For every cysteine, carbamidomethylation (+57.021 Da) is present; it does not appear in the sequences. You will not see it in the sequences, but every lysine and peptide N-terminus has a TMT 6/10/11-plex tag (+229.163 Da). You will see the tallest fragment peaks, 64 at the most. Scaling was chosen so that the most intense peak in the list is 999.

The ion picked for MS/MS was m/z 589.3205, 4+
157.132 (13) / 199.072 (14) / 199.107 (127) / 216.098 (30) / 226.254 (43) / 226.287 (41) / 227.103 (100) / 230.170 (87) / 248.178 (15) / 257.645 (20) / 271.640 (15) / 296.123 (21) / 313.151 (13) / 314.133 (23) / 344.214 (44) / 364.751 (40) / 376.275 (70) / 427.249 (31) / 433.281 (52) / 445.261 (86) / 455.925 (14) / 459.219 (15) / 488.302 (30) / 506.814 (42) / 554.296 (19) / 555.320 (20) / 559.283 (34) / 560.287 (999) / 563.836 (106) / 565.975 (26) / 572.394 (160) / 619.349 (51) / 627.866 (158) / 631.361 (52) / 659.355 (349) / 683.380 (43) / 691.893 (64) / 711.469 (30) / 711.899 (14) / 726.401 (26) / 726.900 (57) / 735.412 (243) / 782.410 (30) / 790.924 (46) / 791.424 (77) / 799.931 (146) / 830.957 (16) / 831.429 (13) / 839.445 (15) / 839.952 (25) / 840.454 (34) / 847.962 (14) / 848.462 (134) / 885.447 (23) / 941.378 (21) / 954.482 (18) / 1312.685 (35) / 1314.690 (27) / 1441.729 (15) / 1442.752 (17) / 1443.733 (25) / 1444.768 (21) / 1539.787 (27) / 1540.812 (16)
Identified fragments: PE-CO internal (199.107), SQ internal (216.098), PE internal (227.103), tag ion (230.170), PES-H2O internal (296.123), PES internal (314.133), b1 (344.214), y4^2 (364.751), y1 (376.275), b2-H2O (427.249), y5^2 (433.281), b2 (445.261), y6^2 (506.814), y7-NH3^2 (555.320), b3 (560.287), y7^2 (563.836), y12^3 (565.975), y3 (572.394), y8-NH3^2 (619.349), y8^2 (627.866), a4 (631.361), b4 (659.355), y9-NH3^2 (683.380), y9^2 (691.893), y4-NH3 (711.469), y10-H2O^2 (726.401), y10-NH3^2 (726.900), y10^2 (735.412), y11-H2O^2 (790.924), y11-NH3^2 (791.424), y11^2 (799.931), y12-H2O^2 (839.445), y12-NH3^2 (839.952), y12-NH3^2 iso1 (840.454), y12^2 (848.462), b6 (885.447), b7-H2O (954.482)
Candidate: NTDVPESQQNFHRPVK
Estimated probability: 99%
Mods: only the fixed ones | Elemental formula: C97[13C]8H166N28[15N]2O31 | Precursor mass error: -0.7 ppm | Bonds covered: 14 of 15 | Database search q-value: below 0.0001 | Protein match: PHD finger protein 3 (PHF3, Q92576) | Residues: 531-546 | Taxon: Homo sapiens

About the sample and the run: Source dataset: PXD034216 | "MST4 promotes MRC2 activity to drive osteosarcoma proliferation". Species: Homo sapiens. Sample conditions: strain: SaOS-2; material: osteosarcoma cells; tmt mix: MST4 overexpression and empty vector control, three replicates each. Cleavage enzyme: trypsin. MS2 spectra: HCD, acquired on Orbitrap Fusion.